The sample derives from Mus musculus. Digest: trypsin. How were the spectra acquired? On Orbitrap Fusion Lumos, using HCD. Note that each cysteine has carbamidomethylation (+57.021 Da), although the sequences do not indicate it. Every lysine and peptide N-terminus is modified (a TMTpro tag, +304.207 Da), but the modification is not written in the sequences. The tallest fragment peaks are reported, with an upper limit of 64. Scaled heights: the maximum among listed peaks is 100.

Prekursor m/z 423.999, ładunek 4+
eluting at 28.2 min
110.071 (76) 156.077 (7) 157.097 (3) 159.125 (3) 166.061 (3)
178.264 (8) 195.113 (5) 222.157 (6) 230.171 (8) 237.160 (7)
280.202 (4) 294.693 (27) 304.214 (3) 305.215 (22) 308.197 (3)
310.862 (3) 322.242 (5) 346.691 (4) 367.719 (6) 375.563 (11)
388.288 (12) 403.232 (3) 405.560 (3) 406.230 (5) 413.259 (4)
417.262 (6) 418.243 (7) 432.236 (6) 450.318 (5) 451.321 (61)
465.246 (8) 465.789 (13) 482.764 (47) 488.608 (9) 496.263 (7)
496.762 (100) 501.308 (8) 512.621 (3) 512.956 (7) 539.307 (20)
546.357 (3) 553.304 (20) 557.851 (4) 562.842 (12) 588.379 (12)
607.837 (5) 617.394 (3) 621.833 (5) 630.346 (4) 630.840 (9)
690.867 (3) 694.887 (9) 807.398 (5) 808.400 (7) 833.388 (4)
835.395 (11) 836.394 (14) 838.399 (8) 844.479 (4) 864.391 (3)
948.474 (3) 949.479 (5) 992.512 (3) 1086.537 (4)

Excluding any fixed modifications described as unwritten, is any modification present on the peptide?
No, none.

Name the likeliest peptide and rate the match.
- CLREEIHK 0.99

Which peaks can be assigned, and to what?
451.321 y(1), 588.379 y(2), 294.693 y(2)^2, 465.246 b(1), 367.719 b(3)^2, 432.236 b(4)^2, 992.512 b(5), 496.762 b(5)^2, 553.304 b(6)^2, 621.833 b(7)^2, 110.071 Imm-H, 305.215 whole tag

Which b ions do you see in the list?
b1, b3, b4, b5, b6 and b7.